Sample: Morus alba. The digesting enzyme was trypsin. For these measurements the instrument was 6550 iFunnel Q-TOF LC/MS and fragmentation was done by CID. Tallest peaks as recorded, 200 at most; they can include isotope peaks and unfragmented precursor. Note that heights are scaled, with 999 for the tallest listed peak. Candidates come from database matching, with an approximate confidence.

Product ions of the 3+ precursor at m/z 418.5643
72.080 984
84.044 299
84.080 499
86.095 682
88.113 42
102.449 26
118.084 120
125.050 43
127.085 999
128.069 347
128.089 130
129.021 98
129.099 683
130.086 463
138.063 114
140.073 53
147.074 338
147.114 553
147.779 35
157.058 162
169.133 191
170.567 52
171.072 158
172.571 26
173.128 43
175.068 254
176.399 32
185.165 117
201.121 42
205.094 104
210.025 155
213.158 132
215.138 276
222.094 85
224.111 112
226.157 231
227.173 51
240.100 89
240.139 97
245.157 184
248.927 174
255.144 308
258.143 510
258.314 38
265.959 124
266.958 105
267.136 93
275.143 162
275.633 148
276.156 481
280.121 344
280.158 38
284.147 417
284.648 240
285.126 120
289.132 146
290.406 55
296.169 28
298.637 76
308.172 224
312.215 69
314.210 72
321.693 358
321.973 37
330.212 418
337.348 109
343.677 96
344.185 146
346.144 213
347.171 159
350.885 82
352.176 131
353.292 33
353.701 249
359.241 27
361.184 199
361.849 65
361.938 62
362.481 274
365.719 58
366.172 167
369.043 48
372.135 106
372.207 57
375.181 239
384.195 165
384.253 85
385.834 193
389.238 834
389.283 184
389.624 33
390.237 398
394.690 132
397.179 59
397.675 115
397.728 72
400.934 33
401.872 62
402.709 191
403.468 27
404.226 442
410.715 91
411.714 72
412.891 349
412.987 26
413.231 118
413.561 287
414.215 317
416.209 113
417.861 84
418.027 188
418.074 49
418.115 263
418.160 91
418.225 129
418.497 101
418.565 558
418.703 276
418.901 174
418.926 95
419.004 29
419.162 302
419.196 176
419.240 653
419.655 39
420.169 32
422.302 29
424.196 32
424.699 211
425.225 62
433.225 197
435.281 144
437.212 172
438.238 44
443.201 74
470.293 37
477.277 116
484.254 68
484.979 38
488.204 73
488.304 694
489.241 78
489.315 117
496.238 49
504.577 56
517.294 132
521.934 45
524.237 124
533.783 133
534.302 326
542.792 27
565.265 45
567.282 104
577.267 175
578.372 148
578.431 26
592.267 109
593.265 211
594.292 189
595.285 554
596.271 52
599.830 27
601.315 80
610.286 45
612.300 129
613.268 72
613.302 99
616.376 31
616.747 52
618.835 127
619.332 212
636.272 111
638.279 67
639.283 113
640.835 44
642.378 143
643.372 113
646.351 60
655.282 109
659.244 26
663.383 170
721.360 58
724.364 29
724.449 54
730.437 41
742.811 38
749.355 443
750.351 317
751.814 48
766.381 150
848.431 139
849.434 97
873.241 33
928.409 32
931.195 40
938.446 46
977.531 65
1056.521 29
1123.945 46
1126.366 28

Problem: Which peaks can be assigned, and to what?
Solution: 147.114 (y1 +K), 276.156 (y2 +E), 389.238 (y3 +I), 488.304 (y4 +V), 330.212 (y5^2 +K[Carbamyl]), 730.437 (y6 +A), 365.719 (y6^2), 308.172 (b3 +GLH), 437.212 (b4 +E), 524.237 (b5 +S), 595.285 (b6 +A), 766.381 (b7 +K[Carbamyl]), 433.225 (b8^2 +V), 130.086 (y1-17), 258.143 (y2-18), 372.207 (y3-17), 470.293 (y4-18), 642.378 (y5-17), 321.693 (y5-17^2), 533.783 (y9-17^2), 577.267 (b6-18), 749.355 (b7-17), 375.181 (b7-17^2), 848.431 (b8-17), 567.282 (a6), 412.891 (p-17^3), 418.565 (p^3), 72.080 (Imm-V), 84.044 (Imm-E-18), 84.080 (Imm-K-17), 86.095 (Imm-L/I), 390.237 (y3 isotope), 418.901 (p^3 isotope), 849.434 (b8-17 isotope)

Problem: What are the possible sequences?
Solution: GLHESAK[Carbamyl]VIEK
Reliability: fairly high
Next best: none

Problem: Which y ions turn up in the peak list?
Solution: y1, y2, y3, y4, y5 and y6.

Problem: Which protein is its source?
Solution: 40S ribosomal protein S12 (L484_013506, W9R0I8, Morus notabilis), residues 44 to 54.